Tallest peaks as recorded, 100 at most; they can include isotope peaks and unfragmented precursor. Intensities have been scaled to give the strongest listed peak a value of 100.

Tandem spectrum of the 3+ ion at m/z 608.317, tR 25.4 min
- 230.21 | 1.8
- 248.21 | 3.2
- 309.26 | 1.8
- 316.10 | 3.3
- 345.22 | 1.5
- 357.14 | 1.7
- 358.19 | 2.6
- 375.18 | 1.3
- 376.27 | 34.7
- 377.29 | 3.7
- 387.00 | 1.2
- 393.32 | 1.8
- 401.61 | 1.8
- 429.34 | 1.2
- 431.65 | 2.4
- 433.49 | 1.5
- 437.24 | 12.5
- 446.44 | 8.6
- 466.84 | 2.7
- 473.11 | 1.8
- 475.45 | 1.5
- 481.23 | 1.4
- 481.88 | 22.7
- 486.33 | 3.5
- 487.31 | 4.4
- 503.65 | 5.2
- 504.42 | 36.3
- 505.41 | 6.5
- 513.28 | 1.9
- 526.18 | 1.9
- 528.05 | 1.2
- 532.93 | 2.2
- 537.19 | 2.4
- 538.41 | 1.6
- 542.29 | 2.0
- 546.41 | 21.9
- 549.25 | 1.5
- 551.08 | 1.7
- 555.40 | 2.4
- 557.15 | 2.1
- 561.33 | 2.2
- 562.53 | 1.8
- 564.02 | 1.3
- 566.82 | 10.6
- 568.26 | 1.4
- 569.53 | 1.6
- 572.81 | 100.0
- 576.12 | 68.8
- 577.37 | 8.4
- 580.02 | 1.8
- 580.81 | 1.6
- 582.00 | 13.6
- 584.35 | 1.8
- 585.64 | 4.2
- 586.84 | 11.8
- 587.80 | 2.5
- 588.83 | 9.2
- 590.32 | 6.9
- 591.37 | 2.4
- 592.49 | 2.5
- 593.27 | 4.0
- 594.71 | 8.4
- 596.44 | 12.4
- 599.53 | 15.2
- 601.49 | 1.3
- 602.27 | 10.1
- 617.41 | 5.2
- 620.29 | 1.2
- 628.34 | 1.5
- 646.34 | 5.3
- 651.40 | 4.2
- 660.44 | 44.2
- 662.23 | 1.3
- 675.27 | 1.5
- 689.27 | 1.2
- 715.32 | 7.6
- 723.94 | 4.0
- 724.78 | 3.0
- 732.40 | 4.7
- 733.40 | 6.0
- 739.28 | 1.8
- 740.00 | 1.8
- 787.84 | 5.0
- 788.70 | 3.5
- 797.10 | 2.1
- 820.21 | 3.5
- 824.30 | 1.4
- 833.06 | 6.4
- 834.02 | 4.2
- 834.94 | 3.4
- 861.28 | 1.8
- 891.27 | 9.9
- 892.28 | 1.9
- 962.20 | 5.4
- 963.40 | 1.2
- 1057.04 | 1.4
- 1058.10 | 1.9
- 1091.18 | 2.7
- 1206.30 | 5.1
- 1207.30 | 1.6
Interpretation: (tmt)-QQC(cam)SSAAEDLQK(tmt), 99%
Modifications: a TMT 6/10/11-plex tag on the N-terminus, carbamidomethylation on C3 and a TMT 6/10/11-plex tag on K12
Elemental formula: C69[13C]8H129N19[15N]2O27S
Monoisotopic mass: 1821.9297 Da
Cleavages seen: 7 of 11
Observed mass: 1821.929 Da
Residues the ladder does not order: Q1-C3, S4-A6
Ions assigned:
376.27 y1
504.42 y2
617.41 y3
732.40 y4
466.84 y6^2
646.34 b3
891.27 b6
446.44 b6^2
481.88 b7^2
660.44 b10^2
487.31 y2-17
599.53 y3-18
437.24 b6-18^2
594.71 b9-18^2
602.27 prec-18^3
377.29 y1+i
505.41 y2+i
892.28 b6+i

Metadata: The sample was obtained from Homo sapiens. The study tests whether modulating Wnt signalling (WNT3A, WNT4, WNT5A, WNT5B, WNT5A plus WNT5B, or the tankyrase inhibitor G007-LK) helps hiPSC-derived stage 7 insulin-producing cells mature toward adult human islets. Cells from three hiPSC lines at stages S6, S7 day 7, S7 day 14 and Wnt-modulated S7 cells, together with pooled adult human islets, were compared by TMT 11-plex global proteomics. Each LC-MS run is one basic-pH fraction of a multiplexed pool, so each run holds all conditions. Recorded for this sample: run type: fraction series; material: hiPSC-derived pancreatic endocrine cells and adult pancreatic islets (mixed in TMT pool); extract: basic pH reversed-phase peptide fraction. Proteolysis: trypsin. Run on Orbitrap Fusion, fragmented with CID. Fragment m/z values are accurate only to about 0.5.